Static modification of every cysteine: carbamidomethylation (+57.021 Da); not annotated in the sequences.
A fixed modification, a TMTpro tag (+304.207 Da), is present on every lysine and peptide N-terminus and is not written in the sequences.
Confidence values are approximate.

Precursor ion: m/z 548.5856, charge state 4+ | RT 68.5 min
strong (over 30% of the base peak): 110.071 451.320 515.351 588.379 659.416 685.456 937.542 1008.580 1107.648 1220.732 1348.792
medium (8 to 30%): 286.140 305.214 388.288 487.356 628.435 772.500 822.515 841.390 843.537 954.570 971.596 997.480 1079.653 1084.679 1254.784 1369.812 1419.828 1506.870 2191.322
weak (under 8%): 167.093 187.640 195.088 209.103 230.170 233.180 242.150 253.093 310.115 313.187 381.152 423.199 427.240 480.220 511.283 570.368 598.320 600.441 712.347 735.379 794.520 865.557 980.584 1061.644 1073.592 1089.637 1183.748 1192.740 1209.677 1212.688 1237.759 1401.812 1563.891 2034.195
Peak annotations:
b7 1008.580
b8 1107.648
immonium H 110.071
y2 588.379
b6 937.542
y1 451.320
b4 685.456
y3 659.416
b2 515.351
b10 1348.792
b9 1220.732
b3 628.435
b11 1419.828
whole tag 305.214
a8 1079.653
y4 772.500
y5 843.537
a2 487.356
y10 1369.812
y7 1084.679
b5 822.515
precursor 2191.322
y11 1506.870
y6 971.596
y6-NH3 954.570
y9 1254.784
int(DAV) 286.140
y9-NH3 1237.759
a5 794.520
int(GHD) 310.115
y12 1563.891
int(HD) 253.093
int(IQA) 313.187
int(GH-CO) 167.093
a7 980.584
a3 600.441
int(LGHD) 423.199
y8 1183.748
a9 1192.740
int(GH) 195.088
y2-H2O 570.368
int(IQ) 242.150
b8-H2O 1089.637
int(GHDA) 381.152
int(AH) 209.103
b11-H2O 1401.812
Top hit: PLLGHDAVIQALAHK - firm
Modifications: only the fixed ones
Molecular formula: C88[13C]14H169N23[15N]4O25
Calculated monoisotopic mass: 2190.3134 Da
Precursor error: -0.0 ppm
Share of listed intensity explained: 91%
Cleavages seen: 13 of 14
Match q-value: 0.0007
Protein match: Calmodulin-regulated spectrin-associated protein 2 (Camsap2, D4AEC2)
Residues: 96-110
Measured neutral mass: 2190.313 Da

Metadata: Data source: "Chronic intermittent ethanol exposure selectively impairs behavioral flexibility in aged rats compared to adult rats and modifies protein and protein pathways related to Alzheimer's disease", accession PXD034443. In terms of species, the sample is from Rattus norvegicus. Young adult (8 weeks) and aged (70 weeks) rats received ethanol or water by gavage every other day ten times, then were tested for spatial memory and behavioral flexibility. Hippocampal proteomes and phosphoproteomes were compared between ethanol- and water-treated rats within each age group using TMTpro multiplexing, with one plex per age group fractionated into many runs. The peptides result from digestion with trypsin. Data acquired on Q Exactive HF.